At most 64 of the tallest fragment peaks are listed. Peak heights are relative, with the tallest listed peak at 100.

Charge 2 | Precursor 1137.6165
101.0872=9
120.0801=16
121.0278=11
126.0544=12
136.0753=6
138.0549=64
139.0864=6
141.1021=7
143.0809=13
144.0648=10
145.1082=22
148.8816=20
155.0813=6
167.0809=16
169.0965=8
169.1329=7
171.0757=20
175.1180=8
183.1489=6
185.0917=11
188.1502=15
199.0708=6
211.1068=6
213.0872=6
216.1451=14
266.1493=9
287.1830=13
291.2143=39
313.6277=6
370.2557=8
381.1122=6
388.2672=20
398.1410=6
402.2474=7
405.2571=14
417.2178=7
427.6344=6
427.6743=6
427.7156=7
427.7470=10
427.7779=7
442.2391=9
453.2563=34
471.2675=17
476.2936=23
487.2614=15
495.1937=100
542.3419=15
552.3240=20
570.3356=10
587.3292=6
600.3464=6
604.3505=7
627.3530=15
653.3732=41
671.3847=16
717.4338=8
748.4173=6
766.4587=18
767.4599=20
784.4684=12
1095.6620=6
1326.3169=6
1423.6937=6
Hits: {"(+144.10)-AAPSVTLFPPSSEELQANK(+144.10)": "high, 99%"}
Mods: an iTRAQ 4-plex tag on the N-terminus and an iTRAQ 4-plex tag on K19; Calculated mass: 2273.2147 Da; Precursor error: +1.6 ppm; Cleavages seen: 11 of 18; Residues whose order the peaks leave open: P3-S4, F8-E14
Annotated peaks: 291.2143 -> y1 | 405.2571 -> y2 | 476.2936 -> y3 | 604.3505 -> y4 | 717.4338 -> y5 | 216.1451 -> b1 | 287.1830 -> b2 | 471.2675 -> b4 | 570.3356 -> b5 | 671.3847 -> b6 | 784.4684 -> b7 | 587.3292 -> y4-NH3 | 453.2563 -> b4-H2O | 552.3240 -> b5-H2O | 653.3732 -> b6-H2O | 766.4587 -> b7-H2O | 188.1502 -> a1 | 542.3419 -> a5 | 120.0801 -> immonium F | 145.1082 -> whole tag

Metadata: The sample analysed here came from Homo sapiens. Sample details: material: brain vessel tissue; groups in itraq mix: control and three intracranial aneurysm subgroups (pooled). The protease used was trypsin. Instrument and fragmentation method: LTQ Orbitrap, HCD.